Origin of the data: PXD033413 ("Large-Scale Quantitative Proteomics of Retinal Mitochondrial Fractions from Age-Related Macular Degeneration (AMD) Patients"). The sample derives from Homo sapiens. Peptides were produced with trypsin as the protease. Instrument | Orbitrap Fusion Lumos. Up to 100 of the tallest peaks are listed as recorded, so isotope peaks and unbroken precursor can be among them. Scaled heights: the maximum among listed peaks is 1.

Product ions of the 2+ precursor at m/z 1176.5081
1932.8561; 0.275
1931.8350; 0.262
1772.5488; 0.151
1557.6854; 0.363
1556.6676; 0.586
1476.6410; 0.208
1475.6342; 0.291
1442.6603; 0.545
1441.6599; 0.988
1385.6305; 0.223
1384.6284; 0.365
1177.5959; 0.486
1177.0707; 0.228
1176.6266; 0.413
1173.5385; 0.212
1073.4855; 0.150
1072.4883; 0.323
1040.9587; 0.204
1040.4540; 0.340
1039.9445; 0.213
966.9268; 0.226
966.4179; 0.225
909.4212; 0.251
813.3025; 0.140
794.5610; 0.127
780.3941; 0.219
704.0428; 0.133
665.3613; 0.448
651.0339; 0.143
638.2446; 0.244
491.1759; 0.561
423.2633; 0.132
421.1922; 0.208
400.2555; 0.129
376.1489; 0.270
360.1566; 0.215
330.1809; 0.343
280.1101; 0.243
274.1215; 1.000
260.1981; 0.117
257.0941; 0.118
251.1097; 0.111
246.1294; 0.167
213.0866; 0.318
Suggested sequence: IC[+57.0215]FPDYDGPNTYEDAGNYIK
Estimated confidence: 99%
Molecular formula: C105H146N24O36S | Explained intensity: 68% | Bond coverage: 12 of 19 | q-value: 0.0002 | From protein: Guanine nucleotide-binding protein G(t) subunit alpha-1 (GNAT1, P11488) | Taxon: Homo sapiens | Observed mass: 2351.002 Da | Order taken from the database: I1-C2, P4-Y6, P9-N10, A15-N17, I19-K20
What each peak is:
213.0866  internal PD
246.1294  a2
260.1981  y2
274.1215  b2
360.1566  internal FPD
376.1489  internal PDY
421.1922  b3
423.2633  y3
491.1759  internal PDYD
665.3613  y6
780.3941  y7
909.4212  y8
966.4179  y17++
966.9268  y17++ iso1
1039.9445  y18++
1040.4540  y18++ iso1
1040.9587  y18++ iso2
1072.4883  y9
1073.4855  y9 iso1
1173.5385  y10
1384.6284  y12
1385.6305  y12 iso1
1441.6599  y13
1442.6603  y13 iso1
1556.6676  y14
1931.8350  y17